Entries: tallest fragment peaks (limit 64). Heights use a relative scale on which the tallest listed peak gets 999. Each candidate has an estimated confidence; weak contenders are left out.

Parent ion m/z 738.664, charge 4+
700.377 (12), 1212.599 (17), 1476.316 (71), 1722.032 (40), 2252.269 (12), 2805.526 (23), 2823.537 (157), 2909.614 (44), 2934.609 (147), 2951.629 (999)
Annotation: 700.377 -> y5; 1212.599 -> y10-H2O; 1476.316 -> precursor++; 1722.032 -> b12; 2252.269 -> b17; 2805.526 -> b21; 2951.629 -> precursor
Suggested sequence: FKRYQVKFRRRREGKTDYYARK, probability 60%
Precursor neutral mass: 2950.627 Da

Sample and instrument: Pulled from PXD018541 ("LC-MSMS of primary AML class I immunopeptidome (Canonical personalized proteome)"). The sample comes from Homo sapiens. No protease was added before measurement. Measured on Q Exactive HF.